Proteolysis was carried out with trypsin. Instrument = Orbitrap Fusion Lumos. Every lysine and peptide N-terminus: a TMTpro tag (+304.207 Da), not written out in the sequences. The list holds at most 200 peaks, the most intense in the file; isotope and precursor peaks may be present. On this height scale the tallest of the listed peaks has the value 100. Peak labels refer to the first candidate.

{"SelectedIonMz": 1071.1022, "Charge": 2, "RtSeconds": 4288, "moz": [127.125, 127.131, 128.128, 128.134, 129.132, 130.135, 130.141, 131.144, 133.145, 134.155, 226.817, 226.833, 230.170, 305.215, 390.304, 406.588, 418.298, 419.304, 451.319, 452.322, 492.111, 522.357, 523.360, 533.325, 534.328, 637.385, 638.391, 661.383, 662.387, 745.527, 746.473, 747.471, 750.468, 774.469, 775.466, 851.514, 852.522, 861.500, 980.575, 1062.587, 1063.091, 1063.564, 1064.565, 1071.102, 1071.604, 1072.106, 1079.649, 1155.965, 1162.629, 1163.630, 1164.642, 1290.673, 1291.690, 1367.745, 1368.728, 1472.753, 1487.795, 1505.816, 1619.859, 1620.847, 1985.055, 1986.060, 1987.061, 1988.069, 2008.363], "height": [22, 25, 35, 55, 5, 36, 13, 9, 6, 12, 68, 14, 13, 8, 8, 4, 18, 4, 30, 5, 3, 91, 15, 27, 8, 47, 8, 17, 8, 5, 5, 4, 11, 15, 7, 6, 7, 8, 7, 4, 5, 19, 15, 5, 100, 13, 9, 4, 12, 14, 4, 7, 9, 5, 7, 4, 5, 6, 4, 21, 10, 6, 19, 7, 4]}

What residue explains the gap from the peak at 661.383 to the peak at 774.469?
Gap: 113.086 | Match: leucine or isoleucine (L/I) | Residue mass: 113.084

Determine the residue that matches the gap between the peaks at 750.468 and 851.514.
Gap: 101.046 | Match: threonine (T) | Residue mass: 101.048

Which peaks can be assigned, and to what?
- y1, 451.319
- y2, 522.357
- y3, 637.385
- y4, 750.468
- y5, 851.514
- y10, 1367.745
- b1, 418.298
- b2, 533.325
- b3, 661.383
- b4, 774.469
- b5, 861.500
- b7, 1063.564
- b8, 1162.629
- b12, 1619.859
- b11-NH3, 1487.795
- a1, 390.304
- a4, 746.473
- p-NH3^2, 1062.587
- p^2, 1071.102
- cleaved tag, 305.215
- reporter, 127.125
- reporter, 127.131
- reporter, 128.128
- reporter, 128.134
- reporter, 129.132
- reporter, 130.135
- reporter, 130.141
- reporter, 131.144
- reporter, 133.145
- reporter, 134.155
- b1 M+1, 419.304
- y1 M+1, 452.322
- y2 M+1, 523.360
- b2 M+1, 534.328
- y3 M+1, 638.391
- b3 M+1, 662.387
- a4 M+1, 747.471
- b4 M+1, 775.466
- p-NH3^2 M+1, 1063.091
- b7 M+1, 1064.565
- b8 M+1, 1163.630
- b8 M+2, 1164.642

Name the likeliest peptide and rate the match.
1. IDQLSSDVQTLN[Deamidated]AK (confidence 99%)

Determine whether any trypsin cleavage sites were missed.
No, none.

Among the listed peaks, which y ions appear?
y1, y2, y3, y4, y5 and y10.

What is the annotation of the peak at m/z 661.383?
The peak at m/z 661.383 is b3: the first 3 residues (IDQ), charge 1+.